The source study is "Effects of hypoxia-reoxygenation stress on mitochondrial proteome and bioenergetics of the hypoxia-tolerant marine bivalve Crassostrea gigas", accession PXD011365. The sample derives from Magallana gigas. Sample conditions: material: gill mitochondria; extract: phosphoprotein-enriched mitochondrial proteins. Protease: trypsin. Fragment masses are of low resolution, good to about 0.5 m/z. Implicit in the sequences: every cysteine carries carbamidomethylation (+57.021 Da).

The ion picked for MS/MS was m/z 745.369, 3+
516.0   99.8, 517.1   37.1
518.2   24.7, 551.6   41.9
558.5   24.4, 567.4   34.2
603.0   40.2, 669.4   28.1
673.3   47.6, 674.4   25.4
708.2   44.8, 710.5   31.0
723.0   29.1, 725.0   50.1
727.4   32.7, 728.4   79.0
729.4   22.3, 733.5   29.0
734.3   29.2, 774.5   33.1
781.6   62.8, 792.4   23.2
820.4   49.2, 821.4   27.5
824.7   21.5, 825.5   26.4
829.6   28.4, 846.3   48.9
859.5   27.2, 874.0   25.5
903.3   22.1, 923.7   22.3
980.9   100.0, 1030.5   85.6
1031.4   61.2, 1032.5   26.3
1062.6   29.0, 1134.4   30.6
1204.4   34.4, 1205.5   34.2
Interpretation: ESLDELSEMVAPLFSPVENK (good)
Mods: none; Share of listed intensity explained: 44%; Backbone bonds with an ion: 7 of 19; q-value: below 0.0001; Residues whose order the peaks leave open: E1-L6, S7-E8, M9-V10, P12-L13, P16-K20
Fragment ions: 1030.5 = y9, 781.6 = b14++, 1031.4 = y9 isotope, 820.4 = y7, 673.3 = y6, 708.2 = b13++, 551.6 = y10++, 603.0 = b11++, 1204.4 = b11, 567.4 = b10++, 774.5 = y14++, 669.4 = b6-H2O, 821.4 = y7 isotope, 674.4 = y6 isotope, 558.5 = b10-H2O++, 903.3 = b8, 824.7 = b15++